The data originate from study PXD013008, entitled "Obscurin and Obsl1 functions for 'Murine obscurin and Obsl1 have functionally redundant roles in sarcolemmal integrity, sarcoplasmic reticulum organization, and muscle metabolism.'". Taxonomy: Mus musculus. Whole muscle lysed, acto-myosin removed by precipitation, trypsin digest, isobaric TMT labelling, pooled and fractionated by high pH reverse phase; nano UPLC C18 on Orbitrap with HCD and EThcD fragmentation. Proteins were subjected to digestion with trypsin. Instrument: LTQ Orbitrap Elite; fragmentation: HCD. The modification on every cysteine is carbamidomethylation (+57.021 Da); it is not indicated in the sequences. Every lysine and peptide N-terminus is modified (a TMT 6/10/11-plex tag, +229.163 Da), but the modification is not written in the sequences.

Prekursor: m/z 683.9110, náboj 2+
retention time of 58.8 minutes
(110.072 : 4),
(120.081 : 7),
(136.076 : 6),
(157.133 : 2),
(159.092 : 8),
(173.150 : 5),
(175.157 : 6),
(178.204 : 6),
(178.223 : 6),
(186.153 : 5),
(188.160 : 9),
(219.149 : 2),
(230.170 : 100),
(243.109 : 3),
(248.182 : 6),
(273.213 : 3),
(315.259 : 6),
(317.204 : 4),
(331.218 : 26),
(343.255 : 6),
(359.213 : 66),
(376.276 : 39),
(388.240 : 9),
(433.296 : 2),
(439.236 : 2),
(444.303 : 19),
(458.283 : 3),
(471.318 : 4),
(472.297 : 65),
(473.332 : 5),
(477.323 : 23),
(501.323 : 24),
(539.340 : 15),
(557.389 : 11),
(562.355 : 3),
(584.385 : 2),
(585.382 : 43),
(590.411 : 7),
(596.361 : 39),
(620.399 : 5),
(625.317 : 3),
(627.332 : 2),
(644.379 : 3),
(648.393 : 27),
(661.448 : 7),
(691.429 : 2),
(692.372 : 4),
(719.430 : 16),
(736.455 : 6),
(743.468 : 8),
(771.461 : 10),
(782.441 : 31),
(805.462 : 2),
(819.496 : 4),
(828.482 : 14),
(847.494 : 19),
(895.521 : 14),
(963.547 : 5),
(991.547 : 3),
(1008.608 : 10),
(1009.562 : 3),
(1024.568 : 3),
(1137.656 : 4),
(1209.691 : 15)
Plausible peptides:
1. ELLWGYK, confident, 99%
Mods: only the fixed ones | Bonds covered: 6 of 6 | Observed mass: 1365.807 Da | Order taken from the database: none
Marked peaks: y1 +K 376.276; y2 +Y 539.340; y3 +G 596.361; y4 +W 782.441; y5 +L 895.521; y6 +L 1008.608; b1 +E 359.213; b2 +L 472.297; b3 +L 585.382; b4 +W 771.461; b5 +G 828.482; b6 +Y 991.547; a1 331.218; a2 444.303; a3 557.389; a4 743.468; a6 963.547; imm(Y) 136.076; imm(W) 159.092; intact tag 230.170
Likely interfering peptide: SALFAQLNQGEAITK, 3+, precursor 683.73. Ions: b2 388.240; y2 477.323; b3 501.323; y3 590.411; b4 648.393; y4 661.448; b5 719.430; b6 847.494